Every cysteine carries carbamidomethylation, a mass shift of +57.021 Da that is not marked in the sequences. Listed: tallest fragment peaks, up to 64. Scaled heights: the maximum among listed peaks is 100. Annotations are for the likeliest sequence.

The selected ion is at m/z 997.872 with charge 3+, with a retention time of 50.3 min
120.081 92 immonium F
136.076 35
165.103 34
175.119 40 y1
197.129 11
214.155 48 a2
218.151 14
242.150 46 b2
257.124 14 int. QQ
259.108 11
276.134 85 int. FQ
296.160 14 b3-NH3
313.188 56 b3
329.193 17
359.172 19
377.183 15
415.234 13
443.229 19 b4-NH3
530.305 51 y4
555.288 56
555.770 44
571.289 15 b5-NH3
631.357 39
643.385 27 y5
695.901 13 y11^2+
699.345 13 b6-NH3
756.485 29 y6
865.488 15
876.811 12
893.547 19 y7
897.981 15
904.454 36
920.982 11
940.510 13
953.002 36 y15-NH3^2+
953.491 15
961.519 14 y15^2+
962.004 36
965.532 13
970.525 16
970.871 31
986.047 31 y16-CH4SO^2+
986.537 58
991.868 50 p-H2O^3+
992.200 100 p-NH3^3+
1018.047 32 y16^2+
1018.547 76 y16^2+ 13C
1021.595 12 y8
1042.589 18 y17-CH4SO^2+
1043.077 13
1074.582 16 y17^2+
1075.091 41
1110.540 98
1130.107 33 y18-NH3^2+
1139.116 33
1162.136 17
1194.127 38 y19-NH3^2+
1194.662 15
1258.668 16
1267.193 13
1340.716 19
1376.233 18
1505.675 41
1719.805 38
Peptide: QLAFQQQLLQM[+15.9949]QQLQQQHLLNLQR, firm, 99%
Modifications: oxidation on M11
Calculated mass: 2990.5872 Da
Matched intensity: 52%
Backbone bonds with an ion: 12 of 23
Measured neutral mass: 2990.594 Da
Stretches of unproven order: Q1-L2, F4-Q7, Q10-Q13, L14-Q16, N21-Q23

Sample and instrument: Sampled organism(s): Homo sapiens. Proteins were proteolysed with trypsin. Fragmented by HCD.